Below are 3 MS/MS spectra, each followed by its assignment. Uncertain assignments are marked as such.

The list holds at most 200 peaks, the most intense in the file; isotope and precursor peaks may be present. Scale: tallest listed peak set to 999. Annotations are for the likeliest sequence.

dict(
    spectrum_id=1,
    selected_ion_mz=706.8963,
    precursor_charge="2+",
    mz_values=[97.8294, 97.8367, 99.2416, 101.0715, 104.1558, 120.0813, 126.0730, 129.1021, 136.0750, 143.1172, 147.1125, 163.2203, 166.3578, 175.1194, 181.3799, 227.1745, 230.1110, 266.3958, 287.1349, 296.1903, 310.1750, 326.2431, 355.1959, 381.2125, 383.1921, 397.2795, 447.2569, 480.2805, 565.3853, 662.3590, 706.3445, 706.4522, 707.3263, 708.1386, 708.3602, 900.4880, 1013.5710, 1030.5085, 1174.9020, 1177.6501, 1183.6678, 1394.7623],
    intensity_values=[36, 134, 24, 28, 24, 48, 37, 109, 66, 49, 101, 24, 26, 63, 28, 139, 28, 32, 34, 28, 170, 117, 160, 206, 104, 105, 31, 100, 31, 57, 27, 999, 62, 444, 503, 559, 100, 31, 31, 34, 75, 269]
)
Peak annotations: 101.0715 (a1), 129.1021 (y1-H2O), 147.1125 (y1), 230.1110 (b2), 287.1349 (b3), 383.1921 (b4-NH3), 900.4880 (y7), 1013.5710 (y8), 1183.6678 (y10)
Interpretation: QTGILPNSE(cam)LRK (unlikely, 35%)

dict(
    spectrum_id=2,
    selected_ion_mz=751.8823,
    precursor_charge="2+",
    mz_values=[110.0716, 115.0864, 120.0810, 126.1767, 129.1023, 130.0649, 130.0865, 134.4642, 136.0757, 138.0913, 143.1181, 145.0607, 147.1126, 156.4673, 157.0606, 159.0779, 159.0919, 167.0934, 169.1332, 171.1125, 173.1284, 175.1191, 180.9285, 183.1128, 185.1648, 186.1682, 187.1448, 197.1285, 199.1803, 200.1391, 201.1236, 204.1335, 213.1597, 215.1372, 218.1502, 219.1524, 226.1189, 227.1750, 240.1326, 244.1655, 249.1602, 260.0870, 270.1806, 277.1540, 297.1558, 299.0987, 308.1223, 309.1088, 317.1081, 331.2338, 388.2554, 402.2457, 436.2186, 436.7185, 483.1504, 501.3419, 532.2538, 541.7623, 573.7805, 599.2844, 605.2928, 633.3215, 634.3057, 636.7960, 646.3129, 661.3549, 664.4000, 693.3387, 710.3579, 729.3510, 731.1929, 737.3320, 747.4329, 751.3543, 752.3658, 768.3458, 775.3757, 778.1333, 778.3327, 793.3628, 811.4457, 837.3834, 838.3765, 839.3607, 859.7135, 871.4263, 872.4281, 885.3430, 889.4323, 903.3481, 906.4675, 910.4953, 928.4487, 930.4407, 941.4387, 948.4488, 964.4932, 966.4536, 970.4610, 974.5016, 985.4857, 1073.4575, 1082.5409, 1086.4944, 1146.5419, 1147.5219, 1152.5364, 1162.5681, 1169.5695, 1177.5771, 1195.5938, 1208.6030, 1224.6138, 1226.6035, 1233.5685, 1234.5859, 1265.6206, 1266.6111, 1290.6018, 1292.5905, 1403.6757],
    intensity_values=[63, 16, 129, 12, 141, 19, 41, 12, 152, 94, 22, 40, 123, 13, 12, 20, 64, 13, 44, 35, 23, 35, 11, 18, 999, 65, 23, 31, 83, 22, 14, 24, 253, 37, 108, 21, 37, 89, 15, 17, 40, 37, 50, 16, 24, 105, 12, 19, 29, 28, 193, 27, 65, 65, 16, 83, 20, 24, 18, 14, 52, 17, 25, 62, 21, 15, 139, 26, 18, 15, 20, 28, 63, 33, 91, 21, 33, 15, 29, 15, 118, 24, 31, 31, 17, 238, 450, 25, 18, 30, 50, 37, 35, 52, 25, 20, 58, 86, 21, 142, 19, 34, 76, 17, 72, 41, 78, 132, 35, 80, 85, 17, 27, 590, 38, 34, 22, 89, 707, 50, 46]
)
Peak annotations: 129.1023 (y1-H2O), 130.0865 (y1-NH3), 136.0757 (Y immonium), 143.1181 (int IG-CO), 145.0607 (int GS), 147.1126 (y1), 171.1125 (int IG), 185.1648 (a2), 186.1682 (a2+i), 200.1391 (y2-H2O), 201.1236 (y2-NH3), 213.1597 (b2), 218.1502 (y2), 219.1524 (y2+i), 249.1602 (int YL-CO), 260.0870 (int SD(cam)), 270.1806 (b3), 277.1540 (int YL), 299.0987 (int GSD(cam)-H2O), 317.1081 (int GSD(cam)), 331.2338 (y3), 388.2554 (y4), 483.1504 (int D(cam)YM(ox)), 501.3419 (y5), 573.7805 (y9^2), 636.7960 (y11-H2O^2), 664.4000 (y6), 693.3387 (y12-H2O^2), 811.4457 (y7), 839.3607 (b7), 974.5016 (y8), 1146.5419 (y9), 1226.6035 (y11-CH4SO), 1233.5685 (y10), 1290.6018 (y11), 1403.6757 (y12)
Interpretation: VIGSD(cam)YM(ox)YLGLAK (probable, 90%)
Molecular formula: C68H107N15O21S | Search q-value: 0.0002 | Order not fixed by the main ion series: none

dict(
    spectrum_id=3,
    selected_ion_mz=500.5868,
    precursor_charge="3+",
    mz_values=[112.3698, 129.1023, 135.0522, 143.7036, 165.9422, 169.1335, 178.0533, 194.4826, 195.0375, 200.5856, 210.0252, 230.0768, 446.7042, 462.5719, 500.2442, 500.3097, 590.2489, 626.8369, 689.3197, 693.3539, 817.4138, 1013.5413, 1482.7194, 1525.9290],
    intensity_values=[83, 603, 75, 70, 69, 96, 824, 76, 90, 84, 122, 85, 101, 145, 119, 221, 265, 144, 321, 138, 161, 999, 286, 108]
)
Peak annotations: 230.0768 (b2), 462.5719 (y11^3), 590.2489 (y4), 626.8369 (y10-H2O^2), 689.3197 (y5), 693.3539 (y11^2), 817.4138 (y6), 1013.5413 (y8)
Interpretation: NDEKPVKVD(cam)ENR (possible, 40%); else NDEKPVKVDE(cam)NR (unlikely, 35%)
The fragments leave the site open.

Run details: This one is from Flavobacterium johnsoniae. The protein sample was treated with trypsin for digestion. Data acquired on Q Exactive Plus. Multiply charged fragments may be listed at their singly charged m/z, since the data were charge-deconvoluted.